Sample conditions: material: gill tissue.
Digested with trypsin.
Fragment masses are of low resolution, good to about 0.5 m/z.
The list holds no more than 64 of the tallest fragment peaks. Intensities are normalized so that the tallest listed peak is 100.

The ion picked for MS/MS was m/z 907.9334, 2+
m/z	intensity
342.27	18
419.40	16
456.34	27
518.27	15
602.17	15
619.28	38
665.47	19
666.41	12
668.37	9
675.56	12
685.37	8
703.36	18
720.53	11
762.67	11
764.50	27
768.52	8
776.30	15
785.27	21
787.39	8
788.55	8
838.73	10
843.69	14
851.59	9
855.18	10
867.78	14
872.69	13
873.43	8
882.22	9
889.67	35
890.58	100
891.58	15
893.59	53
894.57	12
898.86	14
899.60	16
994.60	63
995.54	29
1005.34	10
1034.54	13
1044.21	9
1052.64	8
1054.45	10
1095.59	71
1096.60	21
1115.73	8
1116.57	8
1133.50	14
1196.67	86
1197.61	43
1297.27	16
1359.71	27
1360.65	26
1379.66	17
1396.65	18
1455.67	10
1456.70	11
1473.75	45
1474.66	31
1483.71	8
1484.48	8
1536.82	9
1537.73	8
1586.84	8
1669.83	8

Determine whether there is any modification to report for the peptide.
Yes. Modification entry: oxidation on M11.

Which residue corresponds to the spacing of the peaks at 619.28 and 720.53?
The separation is 101.25, consistent with threonine (T) at residue mass 101.05.

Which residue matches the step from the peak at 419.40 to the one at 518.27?
With a residue mass of 99.07, valine (V) matches the gap of 98.87.

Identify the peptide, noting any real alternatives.
NNLNYTTTEVM(ox)VSAGGK (very high)

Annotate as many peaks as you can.
419.40	y5
518.27	y6
665.47	y7
764.50	y8
893.59	y9
994.60	y10
1095.59	y11
1196.67	y12
1359.71	y13
1473.75	y14
1586.84	y15
342.27	b3
456.34	b4
619.28	b5
720.53	b6
1396.65	b12
1483.71	b13
1456.70	y14-NH3
703.36	b6-NH3
1034.54	b9-NH3
1133.50	b10-NH3
1379.66	b12-NH3
1536.82	b14-H2O
898.86	precursor-H2O²⁺
894.57	y9 13C
995.54	y10 13C
1096.60	y11 13C
1197.61	y12 13C
1360.65	y13 13C
1474.66	y14 13C

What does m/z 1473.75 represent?
m/z: 1473.75 | Ion: y14 | Description: the last 14 residues (NYTTTEVMVSAGGK), charge 1+

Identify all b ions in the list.
b3, b4, b5, b6, b12 and b13.